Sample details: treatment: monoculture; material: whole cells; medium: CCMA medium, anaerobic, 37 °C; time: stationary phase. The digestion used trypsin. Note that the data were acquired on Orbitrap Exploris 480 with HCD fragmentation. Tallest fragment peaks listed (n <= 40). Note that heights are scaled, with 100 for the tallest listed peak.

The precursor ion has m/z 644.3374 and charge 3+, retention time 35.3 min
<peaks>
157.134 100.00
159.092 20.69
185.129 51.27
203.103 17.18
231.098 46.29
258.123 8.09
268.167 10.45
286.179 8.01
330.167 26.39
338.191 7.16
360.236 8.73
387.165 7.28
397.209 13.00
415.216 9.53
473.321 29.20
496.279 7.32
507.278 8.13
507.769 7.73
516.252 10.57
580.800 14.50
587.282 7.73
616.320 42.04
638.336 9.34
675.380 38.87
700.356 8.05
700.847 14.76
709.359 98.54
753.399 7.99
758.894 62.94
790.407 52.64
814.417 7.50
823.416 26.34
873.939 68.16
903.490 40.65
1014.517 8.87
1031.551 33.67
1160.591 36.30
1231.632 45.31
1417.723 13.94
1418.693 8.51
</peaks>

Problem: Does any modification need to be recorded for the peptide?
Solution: Negative.

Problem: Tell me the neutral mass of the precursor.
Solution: The neutral mass is 1929.990 Da, from (m/z − 1.00728) × 3.

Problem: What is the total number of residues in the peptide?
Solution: The peptide has 17 residues.

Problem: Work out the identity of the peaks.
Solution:
mz,ion
360.236,y3
473.321,y4
675.380,y6
338.191,y6++
790.407,y7
903.490,y8
1031.551,y9
1160.591,y10
580.800,y10++
1231.632,y11
616.320,y11++
1417.723,y12
709.359,y12++
758.894,y13++
823.416,y14++
873.939,y15++
185.129,b2
286.179,b3
415.216,b4
1014.517,y9-NH3
507.278,y9-H2O++
507.769,y9-NH3++
700.847,y12-NH3++
814.417,y14-H2O++
268.167,b3-H2O
397.209,b4-H2O
496.279,b5-H2O
753.399,b7-H2O
157.134,a2
638.336,precursor-H2O+++
203.103,int(TE-CO)
231.098,int(TE)
258.123,int(WA)
330.167,int(TEV)
387.165,int(WAE)
159.092,immonium W

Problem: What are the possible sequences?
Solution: ALTEVWAEQLDSDLGRK
Confidence: confident, 99%
Lower-ranked matches: -